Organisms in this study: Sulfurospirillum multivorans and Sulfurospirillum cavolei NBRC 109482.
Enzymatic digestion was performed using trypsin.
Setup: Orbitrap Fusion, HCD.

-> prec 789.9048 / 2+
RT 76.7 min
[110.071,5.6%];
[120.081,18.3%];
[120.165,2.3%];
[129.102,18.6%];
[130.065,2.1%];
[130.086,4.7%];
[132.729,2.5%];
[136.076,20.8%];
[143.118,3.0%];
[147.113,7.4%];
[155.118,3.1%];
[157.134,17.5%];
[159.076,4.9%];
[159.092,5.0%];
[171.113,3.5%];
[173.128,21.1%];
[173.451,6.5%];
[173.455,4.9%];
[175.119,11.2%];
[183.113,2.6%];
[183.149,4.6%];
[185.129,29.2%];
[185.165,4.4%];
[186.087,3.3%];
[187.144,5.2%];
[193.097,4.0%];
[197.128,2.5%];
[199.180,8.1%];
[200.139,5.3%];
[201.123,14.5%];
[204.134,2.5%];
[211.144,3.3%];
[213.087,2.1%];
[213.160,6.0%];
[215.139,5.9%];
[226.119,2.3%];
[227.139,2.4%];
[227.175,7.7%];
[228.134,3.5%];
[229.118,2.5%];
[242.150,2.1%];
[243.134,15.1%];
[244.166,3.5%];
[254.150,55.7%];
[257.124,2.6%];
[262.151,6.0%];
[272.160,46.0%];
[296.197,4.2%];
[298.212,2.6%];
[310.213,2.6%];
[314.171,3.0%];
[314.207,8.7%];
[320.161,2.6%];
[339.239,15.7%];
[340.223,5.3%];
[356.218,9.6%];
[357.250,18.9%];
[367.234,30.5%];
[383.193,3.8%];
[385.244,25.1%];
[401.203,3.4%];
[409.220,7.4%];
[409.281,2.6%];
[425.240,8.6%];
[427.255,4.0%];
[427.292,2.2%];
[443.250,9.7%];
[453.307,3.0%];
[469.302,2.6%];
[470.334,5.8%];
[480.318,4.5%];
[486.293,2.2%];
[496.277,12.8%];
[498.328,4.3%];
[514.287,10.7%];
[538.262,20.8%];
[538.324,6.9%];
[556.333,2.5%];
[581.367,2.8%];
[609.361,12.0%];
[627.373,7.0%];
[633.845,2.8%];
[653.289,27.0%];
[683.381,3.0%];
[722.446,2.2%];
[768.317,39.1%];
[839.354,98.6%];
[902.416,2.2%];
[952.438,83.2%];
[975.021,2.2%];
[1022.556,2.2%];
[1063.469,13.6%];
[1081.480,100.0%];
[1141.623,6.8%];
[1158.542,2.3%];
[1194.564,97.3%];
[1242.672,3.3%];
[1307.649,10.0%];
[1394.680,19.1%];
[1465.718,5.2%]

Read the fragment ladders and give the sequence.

Neutral precursor mass: 1577.795 Da, from m/z 789.9048 at charge 2+.

y ladder (C-terminus first), start = water + proton (19.018):
y1 175.119: +156.101 = R
y2 262.151: +87.032 = S
y3 409.220: +147.069 = F
y4 538.262: +129.042 = E
y5 653.289: +115.027 = D
y6 768.317: +115.028 = D
y7 839.354: +71.037 = A
y8 952.438: +113.084 = L/I
y9 1081.480: +129.042 = E
y10 1194.564: +113.084 = L/I
y11 1307.649: +113.085 = L/I
y12 1394.680: +87.031 = S
y13 1465.718: +71.038 = A
Step from the final y ion to the whole peptide (MH+): 113.08 = L/I

b ladder, read from the N-terminal end, beginning with a proton (1.007):
b2 185.129: +184.122 = tentatively A + L/I, order unknown
b3 272.160: +87.031 = S
b4 385.244: +113.084 = L/I
b5 498.328: +113.084 = L/I
b6 627.373: +129.045 = E

The peptide IASILEIADDEFSR is the match, with a theoretical mass of 1577.794 Da. These steps cannot tell L from I.

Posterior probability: 99%
Peak annotations: 175.119: y1, 262.151: y2, 409.220: y3, 538.262: y4, 653.289: y5, 768.317: y6, 839.354: y7, 952.438: y8, 1081.480: y9, 1194.564: y10, 1307.649: y11, 1394.680: y12, 1465.718: y13, 185.129: b2, 272.160: b3, 385.244: b4, 498.328: b5, 627.373: b6, 1063.469: y9-H2O, 254.150: b3-H2O, 367.234: b4-H2O, 480.318: b5-H2O, 609.361: b6-H2O, 722.446: b7-H2O, 157.134: a2, 244.166: a3, 357.250: a4, 470.334: a5, 159.076: internal AS, 173.128: internal SI-CO, 183.113: internal SI-H2O, 199.180: internal IL-CO, 201.123: internal SI, 215.139: internal LE-CO, 227.175: internal IL, 243.134: internal LE, 296.197: internal SIL-H2O, 314.171: internal EIA, 314.207: internal SIL, 356.218: internal ILE, 427.255: internal LEIA, 443.250: internal SILE, 469.302: internal ILEI, 120.081: Imm-F